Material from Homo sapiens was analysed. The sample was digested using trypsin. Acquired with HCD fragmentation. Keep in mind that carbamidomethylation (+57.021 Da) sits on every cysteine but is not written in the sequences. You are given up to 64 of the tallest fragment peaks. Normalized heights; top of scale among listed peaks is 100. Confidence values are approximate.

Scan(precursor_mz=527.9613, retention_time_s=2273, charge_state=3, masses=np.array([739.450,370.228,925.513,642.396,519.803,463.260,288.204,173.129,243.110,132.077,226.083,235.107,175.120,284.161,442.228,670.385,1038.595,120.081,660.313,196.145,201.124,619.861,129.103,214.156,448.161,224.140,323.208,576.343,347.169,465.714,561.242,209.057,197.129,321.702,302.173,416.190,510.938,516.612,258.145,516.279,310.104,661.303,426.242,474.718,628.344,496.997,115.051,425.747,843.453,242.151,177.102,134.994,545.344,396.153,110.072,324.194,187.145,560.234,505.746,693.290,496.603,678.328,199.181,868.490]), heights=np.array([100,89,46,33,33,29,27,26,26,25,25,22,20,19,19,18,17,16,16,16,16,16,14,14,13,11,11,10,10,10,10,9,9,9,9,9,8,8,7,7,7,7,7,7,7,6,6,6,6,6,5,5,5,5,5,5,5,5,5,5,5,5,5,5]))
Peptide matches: {"NQTSLLGEPPKEIR": "99%"}
Mods: none
Molecular formula: C68H116N20O23
Monoisotopic mass: 1580.8522 Da
Precursor error: +6.2 ppm
Bonds covered: 11 of 13
Source protein: Ribonucleoprotein PTB-binding 2 (RAVER2, Q9HCJ3)
Location: 565-578
Neutral mass: 1580.862 Da
Annotation: internal SL-CO at 173.129, y1 at 175.120, internal SL at 201.124, b2-NH3 at 226.083, b2 at 243.110, internal KE at 258.145, internal TSL-H2O at 284.161, y2 at 288.204, internal TSL at 302.173, y5 2+ at 321.702, internal PPK at 323.208, y6 2+ at 370.228, y7-H2O 2+ at 425.747, y8 2+ at 463.260, y9 2+ at 519.803, y4 at 545.344, y10 2+ at 576.343, y11 2+ at 619.861, y5 at 642.396, y12 2+ at 670.385, y6 at 739.450, y7 at 868.490, y8 at 925.513, y9 at 1038.595